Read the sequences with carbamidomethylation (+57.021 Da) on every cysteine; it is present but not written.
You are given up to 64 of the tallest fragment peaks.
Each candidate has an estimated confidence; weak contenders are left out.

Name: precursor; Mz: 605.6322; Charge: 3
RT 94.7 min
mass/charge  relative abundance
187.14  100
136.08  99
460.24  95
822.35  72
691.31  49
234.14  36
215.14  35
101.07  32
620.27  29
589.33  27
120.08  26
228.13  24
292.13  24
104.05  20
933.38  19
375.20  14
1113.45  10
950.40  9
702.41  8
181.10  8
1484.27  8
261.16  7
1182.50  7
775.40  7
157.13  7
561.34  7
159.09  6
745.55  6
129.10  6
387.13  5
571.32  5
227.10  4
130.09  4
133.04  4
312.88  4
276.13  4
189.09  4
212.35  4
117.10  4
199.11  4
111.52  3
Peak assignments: immonium Q (101.07), immonium M (104.05), immonium F (120.08), y1-18 (129.10), y1-17 (130.09), immonium C(cam) (133.04), immonium Y (136.08), a2 (187.14), internal-PE-28 (199.11), b2 (215.14), internal-PE (227.10), internal-VQ (228.13), y2 (234.14), internal-FL (261.16), internal-QF (276.13), internal-YQ (292.13), internal-VQF (375.20), internal-CPE (387.13), y4 (460.24), a5 (561.34), b5-18 (571.32), b5 (589.33), y5 (620.27), y6 (691.31), b6 (702.41), y7 (822.35), y8-17 (933.38), y8 (950.40)
Top candidate: TIVQFLYQMACPESK (0.99)
Elemental formula: C81H127N19O24S2; Calculated monoisotopic mass: 1813.8743 Da; Precursor mass error: +0.3 ppm; Backbone bonds with an ion: 9 of 14; Protein: Cytosol aminopeptidase (S-Lap5, A1Z9G3); Protein positions: 535-549; Protein's organism: Drosophila melanogaster

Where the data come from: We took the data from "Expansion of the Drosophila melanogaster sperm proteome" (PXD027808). The sample was sourced from Drosophila melanogaster. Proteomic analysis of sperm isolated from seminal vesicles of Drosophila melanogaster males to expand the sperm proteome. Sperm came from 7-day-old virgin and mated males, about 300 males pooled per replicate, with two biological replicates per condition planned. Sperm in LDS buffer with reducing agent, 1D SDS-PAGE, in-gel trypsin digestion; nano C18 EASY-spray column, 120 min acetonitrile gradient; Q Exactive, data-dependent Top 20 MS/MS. Experimental condition: strain: w1118; material: sperm from seminal vesicles; time: 7 days old; medium: cornmeal medium. Proteins were subjected to digestion with trypsin. Instrument used: Q Exactive.